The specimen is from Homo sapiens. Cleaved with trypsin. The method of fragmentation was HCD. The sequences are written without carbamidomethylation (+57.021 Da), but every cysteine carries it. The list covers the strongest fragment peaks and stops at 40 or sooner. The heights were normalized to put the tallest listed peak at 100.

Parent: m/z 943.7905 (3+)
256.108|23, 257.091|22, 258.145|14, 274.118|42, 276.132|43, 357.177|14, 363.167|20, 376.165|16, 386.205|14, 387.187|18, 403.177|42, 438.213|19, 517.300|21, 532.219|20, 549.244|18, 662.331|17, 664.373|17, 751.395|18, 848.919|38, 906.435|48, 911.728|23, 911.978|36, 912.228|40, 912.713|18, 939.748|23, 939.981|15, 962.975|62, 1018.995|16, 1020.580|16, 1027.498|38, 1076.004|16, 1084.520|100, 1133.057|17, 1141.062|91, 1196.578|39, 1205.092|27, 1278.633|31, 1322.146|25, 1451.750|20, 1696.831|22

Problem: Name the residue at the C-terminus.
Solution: Residue: lysine (K).

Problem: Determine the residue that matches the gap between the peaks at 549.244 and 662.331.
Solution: Delta = 113.087; match: leucine or isoleucine (L/I) (residue mass 113.084).

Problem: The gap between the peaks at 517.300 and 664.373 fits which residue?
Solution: Peak-to-peak difference 147.073; matches phenylalanine (F), residue mass 147.068.

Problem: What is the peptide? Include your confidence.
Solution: WSFQLNELDNMNSTERISFLQEK (99%)

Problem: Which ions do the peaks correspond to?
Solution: 256.108 -> b2-H2O, 258.145 -> y2-H2O, 274.118 -> b2, 276.132 -> int FQ, 357.177 -> int LNE, 363.167 -> int SFQ, 386.205 -> y3-H2O, 387.187 -> y3-NH3, 403.177 -> b3-H2O, 517.300 -> y4, 532.219 -> b4-NH3, 549.244 -> b4, 662.331 -> b5, 664.373 -> y5, 751.395 -> y6, 848.919 -> y14^2, 906.435 -> y15^2, 962.975 -> y16^2, 1018.995 -> y17-NH3^2, 1020.580 -> y8, 1027.498 -> y17^2, 1076.004 -> y18-NH3^2, 1084.520 -> y18^2, 1141.062 -> y19^2, 1196.578 -> y20-NH3^2, 1205.092 -> y20^2, 1278.633 -> y21^2, 1322.146 -> y22^2, 1451.750 -> y12, 1696.831 -> y14

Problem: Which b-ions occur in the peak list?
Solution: b2, b4 and b5.

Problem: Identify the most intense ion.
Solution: The identity of the m/z 1084.520 peak is y18^2: the last 18 residues (NELDNMNSTERISFLQEK), charge 2+.

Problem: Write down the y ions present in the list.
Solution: y4, y5, y6, y8, y12, y14, y15, y16, y17, y18, y19, y20, y21 and y22.